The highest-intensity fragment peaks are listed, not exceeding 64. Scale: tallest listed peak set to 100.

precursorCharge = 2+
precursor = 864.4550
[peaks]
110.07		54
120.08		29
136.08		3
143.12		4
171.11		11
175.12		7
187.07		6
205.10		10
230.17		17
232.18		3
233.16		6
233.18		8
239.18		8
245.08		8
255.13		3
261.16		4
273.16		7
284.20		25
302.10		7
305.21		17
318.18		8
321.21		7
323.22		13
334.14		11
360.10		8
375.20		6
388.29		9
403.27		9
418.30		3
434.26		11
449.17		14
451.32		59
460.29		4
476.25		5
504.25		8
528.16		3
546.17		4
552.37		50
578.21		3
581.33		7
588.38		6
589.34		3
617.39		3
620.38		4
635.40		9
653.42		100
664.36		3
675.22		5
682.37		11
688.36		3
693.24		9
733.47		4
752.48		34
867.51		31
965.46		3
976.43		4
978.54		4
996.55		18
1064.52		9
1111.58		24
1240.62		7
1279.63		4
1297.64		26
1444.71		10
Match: IGIFGEDEDVTTK[TMTpro], probability 0.99
Mods: a TMTpro tag on K13; Molecular formula: C70[13C]7H123N15[15N]2O27; Calculated mass: 1726.8950 Da; Explained intensity: 68%; Bonds covered: 11 of 12; Observed mass: 1726.895 Da; Order not fixed by the main ion series: I1-G2
Identified fragments: 451.32 y1; 552.37 y2; 653.42 y3; 752.48 y4; 867.51 y5; 996.55 y6; 1111.58 y7; 1240.62 y8; 1297.64 y9; 1444.71 y10; 171.11 b2; 284.20 b3; 976.43 b9; 635.40 y3-H2O; 978.54 y6-H2O; 1279.63 y9-H2O; 143.12 a2; 187.07 internal GE; 205.10 internal FG; 233.16 internal IF-CO; 245.08 internal ED; 261.16 internal IF; 302.10 internal GED; 318.18 internal GIF; 334.14 internal FGE; 360.10 internal DED; 375.20 internal GIFG; 449.17 internal FGED; 120.08 F immonium; 305.21 cleaved tag

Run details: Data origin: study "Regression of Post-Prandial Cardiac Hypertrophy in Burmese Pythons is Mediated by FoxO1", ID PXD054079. Biological source: Python bivittatus. Sample conditions: material: heart ventricle tissue; mixed: pooled feeding timepoints (TMT multiplex). Digestion protease: trypsin. Measured on Q Exactive HF-X. The peak lists were processed by MaxQuant, which moves fragments of known charge to their 1+ m/z.